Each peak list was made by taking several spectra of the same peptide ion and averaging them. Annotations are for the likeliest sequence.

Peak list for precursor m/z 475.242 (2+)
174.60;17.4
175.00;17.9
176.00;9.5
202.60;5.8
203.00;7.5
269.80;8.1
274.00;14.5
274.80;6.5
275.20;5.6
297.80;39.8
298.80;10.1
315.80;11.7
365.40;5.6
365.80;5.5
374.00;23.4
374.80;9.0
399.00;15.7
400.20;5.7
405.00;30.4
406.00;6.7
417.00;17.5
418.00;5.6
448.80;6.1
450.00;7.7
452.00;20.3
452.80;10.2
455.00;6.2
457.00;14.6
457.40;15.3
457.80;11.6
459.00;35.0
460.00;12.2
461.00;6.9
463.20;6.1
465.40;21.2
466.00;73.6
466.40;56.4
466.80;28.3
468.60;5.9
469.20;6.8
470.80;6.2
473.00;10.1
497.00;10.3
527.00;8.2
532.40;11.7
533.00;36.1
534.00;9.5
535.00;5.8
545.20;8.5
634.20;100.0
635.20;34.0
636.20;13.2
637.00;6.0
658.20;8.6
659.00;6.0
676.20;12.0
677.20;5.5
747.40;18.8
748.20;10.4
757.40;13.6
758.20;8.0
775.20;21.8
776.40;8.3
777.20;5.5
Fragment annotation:
m/z 175.00: y1
m/z 203.00: b2
m/z 274.00: y2
m/z 399.00: b4-18
m/z 405.00: y3
m/z 406.00: y3 iso1
m/z 417.00: b4
m/z 418.00: b4 iso1
m/z 466.00: precursor-18^2
m/z 527.00: b5-18
m/z 533.00: y4
m/z 534.00: y4 iso1
m/z 545.20: b5
m/z 634.20: y5
m/z 635.20: y5 iso1
m/z 658.20: b6-18
m/z 676.20: b6
m/z 677.20: b6 iso1
m/z 747.40: y6
m/z 775.20: b7
Call: DSITQMVR [99%]
Mods: none
Elemental formula: C38H68N12O14S
Calculated monoisotopic mass: 948.4699 Da
Cleavages seen: 6 of 7
Order not shown by the fragments: D1-S2

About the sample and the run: Organism(s): Danio rerio. Method used for fragmentation: CID. Fragments were measured at unit resolution, so match them within 0.5 m/z.